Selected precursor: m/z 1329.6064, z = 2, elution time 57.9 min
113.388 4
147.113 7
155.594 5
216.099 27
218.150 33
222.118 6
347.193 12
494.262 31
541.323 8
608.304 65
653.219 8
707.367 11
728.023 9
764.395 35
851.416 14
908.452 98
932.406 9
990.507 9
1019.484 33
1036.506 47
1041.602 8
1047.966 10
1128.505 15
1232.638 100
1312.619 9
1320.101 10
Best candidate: NVSYC(+57.02)GVLDEEC(+57.02)PVQGSGVNFEAK, 90%
Mods: carbamidomethylation on C5 and carbamidomethylation on C12; Elemental formula: C112H172N30O41S2; Calculated mass: 2657.1738 Da; Cleavages seen: 10 of 23; From protein: Voltage-dependent L-type calcium channel subunit beta-3 (CACNB3, P54284); Residues: 67-90; Precursor neutral mass: 2657.198 Da; Residues whose order the peaks leave open: N1-C12, P13-V14, G16-S17
Fragment assignments:
* 147.11 = y1
* 218.15 = y2
* 347.19 = y3
* 494.26 = y4
* 608.30 = y5
* 707.37 = y6
* 764.40 = y7
* 908.45 = y9
* 1019.48 = y10-17
* 1036.51 = y10
* 1232.64 = y12

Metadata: The sample was prepared from Homo sapiens. Frag. method: HCD.